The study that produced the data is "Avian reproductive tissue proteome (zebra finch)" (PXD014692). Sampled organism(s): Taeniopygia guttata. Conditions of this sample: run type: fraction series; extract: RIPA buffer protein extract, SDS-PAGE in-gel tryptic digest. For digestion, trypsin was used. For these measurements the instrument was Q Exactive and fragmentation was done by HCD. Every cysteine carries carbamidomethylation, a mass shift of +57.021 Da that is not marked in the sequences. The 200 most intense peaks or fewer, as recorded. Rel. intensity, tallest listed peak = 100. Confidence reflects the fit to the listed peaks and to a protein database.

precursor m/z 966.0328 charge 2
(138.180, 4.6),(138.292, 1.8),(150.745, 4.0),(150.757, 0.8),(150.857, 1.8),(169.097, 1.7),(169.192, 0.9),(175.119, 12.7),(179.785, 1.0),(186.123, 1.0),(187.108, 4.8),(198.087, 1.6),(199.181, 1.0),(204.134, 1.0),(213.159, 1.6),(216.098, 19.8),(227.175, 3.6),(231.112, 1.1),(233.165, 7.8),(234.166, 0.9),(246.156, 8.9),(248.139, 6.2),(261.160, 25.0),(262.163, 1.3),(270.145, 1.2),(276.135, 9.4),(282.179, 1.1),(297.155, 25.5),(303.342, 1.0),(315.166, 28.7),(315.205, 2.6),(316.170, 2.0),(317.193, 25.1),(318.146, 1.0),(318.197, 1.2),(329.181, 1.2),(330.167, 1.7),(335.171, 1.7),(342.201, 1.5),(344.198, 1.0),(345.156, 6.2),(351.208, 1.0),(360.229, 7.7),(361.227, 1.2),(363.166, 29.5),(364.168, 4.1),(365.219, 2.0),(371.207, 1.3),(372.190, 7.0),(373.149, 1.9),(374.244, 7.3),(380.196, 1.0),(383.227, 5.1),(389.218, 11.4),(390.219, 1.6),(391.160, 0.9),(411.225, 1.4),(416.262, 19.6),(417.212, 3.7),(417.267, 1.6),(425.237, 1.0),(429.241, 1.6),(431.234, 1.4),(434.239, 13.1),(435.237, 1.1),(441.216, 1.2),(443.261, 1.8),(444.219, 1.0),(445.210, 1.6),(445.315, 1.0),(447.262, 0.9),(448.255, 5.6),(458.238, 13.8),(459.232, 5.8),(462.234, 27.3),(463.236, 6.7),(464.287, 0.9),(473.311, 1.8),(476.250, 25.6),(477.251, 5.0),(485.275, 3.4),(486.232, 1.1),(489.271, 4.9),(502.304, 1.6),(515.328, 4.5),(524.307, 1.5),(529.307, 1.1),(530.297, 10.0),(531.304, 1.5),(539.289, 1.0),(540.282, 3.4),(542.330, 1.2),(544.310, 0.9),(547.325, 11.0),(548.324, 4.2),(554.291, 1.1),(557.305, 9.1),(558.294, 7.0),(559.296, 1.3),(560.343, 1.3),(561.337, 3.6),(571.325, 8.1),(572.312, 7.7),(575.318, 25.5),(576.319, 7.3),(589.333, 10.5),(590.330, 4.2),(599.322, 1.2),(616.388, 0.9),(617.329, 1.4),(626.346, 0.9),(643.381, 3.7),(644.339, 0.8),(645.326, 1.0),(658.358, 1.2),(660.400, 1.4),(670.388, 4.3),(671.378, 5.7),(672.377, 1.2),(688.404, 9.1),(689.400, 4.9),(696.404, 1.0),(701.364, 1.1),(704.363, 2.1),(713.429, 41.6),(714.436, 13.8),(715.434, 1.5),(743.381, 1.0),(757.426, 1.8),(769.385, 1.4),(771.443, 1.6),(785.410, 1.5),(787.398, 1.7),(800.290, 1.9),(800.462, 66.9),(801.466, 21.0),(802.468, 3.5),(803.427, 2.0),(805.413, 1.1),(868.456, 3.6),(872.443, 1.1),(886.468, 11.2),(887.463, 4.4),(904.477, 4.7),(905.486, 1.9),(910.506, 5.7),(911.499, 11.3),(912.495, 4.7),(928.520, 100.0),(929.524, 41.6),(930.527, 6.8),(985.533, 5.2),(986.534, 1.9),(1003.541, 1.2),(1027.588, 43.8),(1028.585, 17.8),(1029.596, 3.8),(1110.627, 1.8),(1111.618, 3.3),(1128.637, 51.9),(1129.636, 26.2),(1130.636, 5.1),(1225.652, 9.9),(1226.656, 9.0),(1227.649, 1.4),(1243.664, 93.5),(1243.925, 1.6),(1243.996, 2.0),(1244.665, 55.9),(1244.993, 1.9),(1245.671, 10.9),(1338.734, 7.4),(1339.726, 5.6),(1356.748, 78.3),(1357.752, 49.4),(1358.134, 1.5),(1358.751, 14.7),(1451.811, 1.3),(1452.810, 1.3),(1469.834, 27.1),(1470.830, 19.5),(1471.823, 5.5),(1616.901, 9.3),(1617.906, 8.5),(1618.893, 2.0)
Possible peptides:
- VSQFLLDTVQSPTVVAAR: near certain
Mods: none
Precursor mass error: -0.7 ppm
Intensity explained: 86%
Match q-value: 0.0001
From protein: Apovitellenin-1 (LOC100227541, H0ZT64)
Peak labels: y9 (928.520), y12 (1243.664), y13 (1356.748), y8 (800.462), y12 iso1 (1244.665), y11 (1128.637), y13 iso1 (1357.752), y10 (1027.588), y9 iso1 (929.524), y7 (713.429), internal SQF (363.166), b3 (315.166), b4 (462.234), y14 (1469.834), y11 iso1 (1129.636), internal SQFL (476.250), b3-H2O (297.155), b5 (575.318), y3 (317.193), internal FL (261.160), y8 iso1 (801.466), internal SQ (216.098), y4 (416.262), y14 iso1 (1470.830), y10 iso1 (1028.585), y13 iso2 (1358.751), y7 iso1 (714.436), a4 (434.239), y1 (175.119), internal QFL (389.218), y9-NH3 (911.499), b8-H2O (886.468), a5 (547.325), y12 iso2 (1245.671), y12-H2O (1225.652), internal QF (276.135), y15 (1616.901), b6 (688.404), b5-H2O (557.305), y12-H2O iso1 (1226.656), y2 (246.156), y15 iso1 (1617.906), internal FL-CO (233.165), y13-H2O (1338.734), b5 iso1 (576.319), internal FLL (374.244), b5-NH3 (558.294), y9 iso2 (930.527), b4 iso1 (463.236), internal SQF-H2O (345.156), internal QF-CO (248.139), y9-H2O (910.506), b6-NH3 (671.378), y14 iso2 (1471.823), b9-H2O (985.533), y11 iso2 (1130.636), internal SQFL iso1 (477.251), internal FLLD (489.271), b2 (187.108), b8 (904.477), y9-NH3 iso1 (912.495), y5 (515.328), b6-H2O (670.388), a5 iso1 (548.324), internal SQF iso1 (364.168), y10 iso2 (1029.596), internal LL (227.175), y8 iso2 (802.468), y11-NH3 (1111.618), b7 (803.427), b3 iso1 (316.170), b8 iso1 (905.486), b9-H2O iso1 (986.534), y11-H2O (1110.627), b2-H2O (169.097), internal LDT (330.167), internal QFLL (502.304), internal SQ-H2O (198.087), y4 iso1 (417.267), internal QFL iso1 (390.219), b4-NH3 (445.210), y7 iso2 (715.434), internal LLD (342.201), y12-H2O iso2 (1227.649), internal FL iso1 (262.163), b5-NH3 iso1 (559.296), y14-H2O (1451.811), y14-H2O iso1 (1452.810), y3 iso1 (318.197), b9 (1003.541), b6-NH3 iso1 (672.377), internal TVQ (329.181), y7-NH3 (696.404), internal LL-CO (199.181), b4-H2O (444.219), internal FL-CO iso1 (234.166)